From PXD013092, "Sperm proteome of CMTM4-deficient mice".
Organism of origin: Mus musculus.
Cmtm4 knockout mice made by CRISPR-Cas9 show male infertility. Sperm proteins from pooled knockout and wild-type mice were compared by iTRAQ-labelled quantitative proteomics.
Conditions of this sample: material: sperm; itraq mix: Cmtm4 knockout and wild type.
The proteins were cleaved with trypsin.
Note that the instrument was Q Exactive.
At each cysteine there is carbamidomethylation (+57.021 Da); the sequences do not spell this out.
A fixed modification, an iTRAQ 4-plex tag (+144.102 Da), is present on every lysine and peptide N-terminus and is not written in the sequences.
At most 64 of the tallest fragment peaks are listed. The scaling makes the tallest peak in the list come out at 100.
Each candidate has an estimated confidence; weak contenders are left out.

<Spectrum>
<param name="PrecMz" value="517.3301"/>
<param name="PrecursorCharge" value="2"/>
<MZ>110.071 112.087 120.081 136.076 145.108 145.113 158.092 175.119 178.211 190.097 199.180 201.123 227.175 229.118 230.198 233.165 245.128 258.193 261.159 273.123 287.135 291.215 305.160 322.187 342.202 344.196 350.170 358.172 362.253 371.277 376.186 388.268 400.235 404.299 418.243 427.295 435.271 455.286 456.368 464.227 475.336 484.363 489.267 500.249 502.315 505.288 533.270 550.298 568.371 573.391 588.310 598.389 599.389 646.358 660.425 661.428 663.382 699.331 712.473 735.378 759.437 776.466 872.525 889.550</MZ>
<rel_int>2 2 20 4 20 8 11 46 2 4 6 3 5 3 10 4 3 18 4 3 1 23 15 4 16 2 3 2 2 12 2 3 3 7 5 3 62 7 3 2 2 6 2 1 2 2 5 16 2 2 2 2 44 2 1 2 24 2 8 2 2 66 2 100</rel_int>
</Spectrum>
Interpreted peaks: 175.119 -> y1; 322.187 -> y2; 435.271 -> y3; 550.298 -> y4; 663.382 -> y5; 776.466 -> y6; 258.193 -> b1; 371.277 -> b2; 484.363 -> b3; 599.389 -> b4; 712.473 -> b5; 158.092 -> y1-17; 305.160 -> y2-17; 418.243 -> y3-17; 533.270 -> y4-17; 646.358 -> y5-17; 759.437 -> y6-17; 230.198 -> a1; 456.368 -> a3; 199.180 -> internal LL-28; 201.123 -> internal LD-28; 227.175 -> internal LL; 229.118 -> internal LD; 233.165 -> internal LF-28; 261.159 -> internal LF; 342.202 -> internal LLD; 376.186 -> internal DLF; 455.286 -> internal LLDL; 489.267 -> internal LDLF; 112.087 -> imm. R-17; 120.081 -> imm. F; 145.108 -> whole tag
Assignment: LLLDLFR
Certainty: 0.90
Other contenders: IILDLFR, 0.05
These differ only by I and L, which have the same mass.
Modifications: only the fixed ones; Calculated mass: 1032.6454 Da; Matched intensity: 70%